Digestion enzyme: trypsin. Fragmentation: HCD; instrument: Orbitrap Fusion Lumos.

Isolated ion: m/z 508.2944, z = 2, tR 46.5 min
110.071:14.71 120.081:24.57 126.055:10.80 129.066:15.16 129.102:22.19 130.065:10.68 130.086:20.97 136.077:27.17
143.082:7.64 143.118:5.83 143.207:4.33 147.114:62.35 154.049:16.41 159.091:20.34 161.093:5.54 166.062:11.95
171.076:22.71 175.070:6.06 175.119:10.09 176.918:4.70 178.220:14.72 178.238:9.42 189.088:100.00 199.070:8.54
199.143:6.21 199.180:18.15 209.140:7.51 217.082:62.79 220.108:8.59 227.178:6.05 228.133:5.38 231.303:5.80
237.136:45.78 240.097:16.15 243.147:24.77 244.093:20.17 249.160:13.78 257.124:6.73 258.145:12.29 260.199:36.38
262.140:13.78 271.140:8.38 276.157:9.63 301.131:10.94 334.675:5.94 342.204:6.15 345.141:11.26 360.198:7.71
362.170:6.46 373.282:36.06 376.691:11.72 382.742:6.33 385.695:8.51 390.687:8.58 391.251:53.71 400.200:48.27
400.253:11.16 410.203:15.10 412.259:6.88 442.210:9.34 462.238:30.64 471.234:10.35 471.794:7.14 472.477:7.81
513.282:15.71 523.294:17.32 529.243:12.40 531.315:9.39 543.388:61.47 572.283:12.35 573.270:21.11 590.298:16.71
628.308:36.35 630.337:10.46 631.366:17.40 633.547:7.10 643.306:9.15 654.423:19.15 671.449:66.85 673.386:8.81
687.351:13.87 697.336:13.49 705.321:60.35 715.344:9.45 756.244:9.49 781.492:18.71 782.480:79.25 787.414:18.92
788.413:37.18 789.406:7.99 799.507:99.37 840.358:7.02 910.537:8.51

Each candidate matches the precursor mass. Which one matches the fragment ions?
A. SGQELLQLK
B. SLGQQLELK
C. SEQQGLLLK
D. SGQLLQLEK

C

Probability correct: 0.99
Marked peaks: 147.11 y1+ | 260.20 y2+ | 373.28 y3+ | 543.39 y5+ | 671.45 y6+ | 799.51 y7+ | 400.25 y7++ | 217.08 b2+ | 345.14 b3+ | 643.31 b6+ | 129.10 y1-H2O+ | 130.09 y1-NH3+ | 654.42 y6-NH3+ | 782.48 y7-NH3+ | 910.54 y8-H2O+ | 199.07 b2-H2O+ | 189.09 a2+ | 412.26 internal-QGLL